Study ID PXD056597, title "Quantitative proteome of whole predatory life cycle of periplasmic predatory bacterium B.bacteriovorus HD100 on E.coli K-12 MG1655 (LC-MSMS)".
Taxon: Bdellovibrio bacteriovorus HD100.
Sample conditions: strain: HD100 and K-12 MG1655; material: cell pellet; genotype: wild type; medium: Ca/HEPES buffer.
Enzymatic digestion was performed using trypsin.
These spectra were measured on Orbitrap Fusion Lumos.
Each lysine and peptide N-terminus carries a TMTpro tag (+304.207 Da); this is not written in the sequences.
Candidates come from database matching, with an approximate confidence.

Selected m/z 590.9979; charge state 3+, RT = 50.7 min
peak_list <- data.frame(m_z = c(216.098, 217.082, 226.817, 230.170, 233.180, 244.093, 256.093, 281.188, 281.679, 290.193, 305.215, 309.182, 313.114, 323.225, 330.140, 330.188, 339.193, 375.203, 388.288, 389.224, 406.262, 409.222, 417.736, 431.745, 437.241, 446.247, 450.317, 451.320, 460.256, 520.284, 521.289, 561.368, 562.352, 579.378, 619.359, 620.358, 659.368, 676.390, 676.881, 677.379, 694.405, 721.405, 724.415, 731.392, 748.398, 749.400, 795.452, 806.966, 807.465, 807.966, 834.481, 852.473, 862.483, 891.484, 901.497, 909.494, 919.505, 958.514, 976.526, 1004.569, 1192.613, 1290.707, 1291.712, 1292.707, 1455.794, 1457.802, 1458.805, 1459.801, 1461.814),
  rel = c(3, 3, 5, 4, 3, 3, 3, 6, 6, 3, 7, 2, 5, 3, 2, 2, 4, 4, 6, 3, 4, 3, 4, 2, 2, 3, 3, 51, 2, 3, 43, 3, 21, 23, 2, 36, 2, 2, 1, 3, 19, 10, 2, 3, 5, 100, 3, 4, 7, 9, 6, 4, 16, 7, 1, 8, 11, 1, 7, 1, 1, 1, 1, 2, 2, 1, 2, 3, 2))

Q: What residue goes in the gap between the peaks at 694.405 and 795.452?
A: The interval measures 101.047 and matches threonine (T), residue mass 101.048.

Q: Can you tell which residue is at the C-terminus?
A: Lysine, written K.

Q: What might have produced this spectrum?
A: TDVELGGTDQK, probability 99%

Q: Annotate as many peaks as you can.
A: 451.320 y1; 579.378 y2; 290.193 y2²⁺; 694.405 y3; 795.452 y4; 852.473 y5; 909.494 y6; 406.262 b1; 521.289 b2; 620.358 b3; 749.400 b4; 862.483 b5; 919.505 b6; 976.526 b7; 561.368 y2-H2O; 562.352 y2-NH3; 281.679 y2-NH3²⁺; 676.390 y3-H2O; 677.379 y3-NH3; 339.193 y3-NH3²⁺; 389.224 y4-H2O²⁺; 417.736 y5-H2O²⁺; 891.484 y6-H2O; 446.247 y6-H2O²⁺; 1004.569 y7-H2O; 731.392 b4-H2O; 901.497 b6-H2O; 958.514 b7-H2O; 721.405 a4; 216.098 internal GGT; 217.082 internal TD; 244.093 internal DQ; 305.215 whole tag

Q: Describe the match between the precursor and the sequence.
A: We calculate m/z 590.9958, so the error is +3.5 ppm.

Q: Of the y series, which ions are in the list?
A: y1, y2, y3, y4, y5 and y6.